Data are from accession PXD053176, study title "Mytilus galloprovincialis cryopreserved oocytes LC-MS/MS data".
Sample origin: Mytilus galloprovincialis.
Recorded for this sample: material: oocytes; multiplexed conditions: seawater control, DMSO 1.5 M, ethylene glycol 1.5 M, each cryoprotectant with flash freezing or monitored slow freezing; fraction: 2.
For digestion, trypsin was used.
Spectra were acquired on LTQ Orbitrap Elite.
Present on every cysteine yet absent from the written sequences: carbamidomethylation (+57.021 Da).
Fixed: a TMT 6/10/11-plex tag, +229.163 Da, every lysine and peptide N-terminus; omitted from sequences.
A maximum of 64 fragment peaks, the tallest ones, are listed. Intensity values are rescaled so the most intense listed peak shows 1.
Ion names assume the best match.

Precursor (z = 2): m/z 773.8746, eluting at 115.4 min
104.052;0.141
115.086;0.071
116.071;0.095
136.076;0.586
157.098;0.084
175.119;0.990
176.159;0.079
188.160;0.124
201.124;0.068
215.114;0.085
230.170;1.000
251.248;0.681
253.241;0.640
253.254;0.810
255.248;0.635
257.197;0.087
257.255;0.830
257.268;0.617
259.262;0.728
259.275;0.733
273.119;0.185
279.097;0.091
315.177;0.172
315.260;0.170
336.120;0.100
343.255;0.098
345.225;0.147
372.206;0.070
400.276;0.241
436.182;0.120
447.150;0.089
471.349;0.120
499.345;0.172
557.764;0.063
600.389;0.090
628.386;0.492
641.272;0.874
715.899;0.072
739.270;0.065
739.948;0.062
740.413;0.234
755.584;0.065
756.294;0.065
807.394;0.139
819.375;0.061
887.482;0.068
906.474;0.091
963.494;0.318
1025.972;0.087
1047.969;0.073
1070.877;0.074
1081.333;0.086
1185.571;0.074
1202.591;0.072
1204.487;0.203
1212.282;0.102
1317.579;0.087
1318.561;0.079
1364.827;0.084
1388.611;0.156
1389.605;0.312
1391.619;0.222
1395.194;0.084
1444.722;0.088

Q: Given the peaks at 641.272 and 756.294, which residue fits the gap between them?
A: The gap amounts to 115.022; the matching residue is aspartate (D) at residue mass 115.027.

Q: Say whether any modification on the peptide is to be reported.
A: No reportable modification.

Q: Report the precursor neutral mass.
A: 1545.735 Da, from (m/z − 1.00728) × 2.

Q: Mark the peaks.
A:
y1 +R: 175.119
y5: 641.272
y6 +D: 756.294
y10: 1204.487
b1 +L: 343.255
b2 +G: 400.276
b3 +V: 499.345
b4 +E: 628.386
b6 +YD: 906.474
b7 +G: 963.494
y2-NH3: 273.119
y3-NH3: 436.182
y6-NH3: 739.270
a1: 315.260
a3: 471.349
a4: 600.389
internal YDG: 336.120
Imm-M: 104.052
Imm-Y: 136.076
whole tag: 230.170

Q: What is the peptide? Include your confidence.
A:
1. LGVEYDGMYDR (99%)